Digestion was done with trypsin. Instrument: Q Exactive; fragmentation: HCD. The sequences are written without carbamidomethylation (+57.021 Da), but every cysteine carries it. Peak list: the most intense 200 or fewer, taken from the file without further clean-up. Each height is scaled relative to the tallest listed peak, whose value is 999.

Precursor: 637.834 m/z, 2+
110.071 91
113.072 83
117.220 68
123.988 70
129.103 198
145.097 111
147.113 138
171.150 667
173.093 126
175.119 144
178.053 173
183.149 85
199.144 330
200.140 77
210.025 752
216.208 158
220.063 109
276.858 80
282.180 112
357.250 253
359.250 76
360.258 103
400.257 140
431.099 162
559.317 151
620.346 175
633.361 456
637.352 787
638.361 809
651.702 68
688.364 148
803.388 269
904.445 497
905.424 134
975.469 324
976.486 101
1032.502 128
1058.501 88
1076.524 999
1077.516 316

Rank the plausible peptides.
VVTATDEAELAR, 99%

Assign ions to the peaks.
145.10 → int(TA-CO)
171.15 → a(2)
173.09 → int(TA)
175.12 → y(1)
199.14 → b(2)
282.18 → b(3)-H2O
559.32 → y(5)
688.36 → y(6)
803.39 → y(7)
904.45 → y(8)
975.47 → y(9)
1058.50 → y(10)-H2O
1076.52 → y(10)

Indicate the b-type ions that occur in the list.
b2.

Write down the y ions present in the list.
y1, y5, y6, y7, y8, y9 and y10.

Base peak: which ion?
Peak at m/z 1076.524, assigned y(10): the last 10 residues (TATDEAELAR), charge 1+.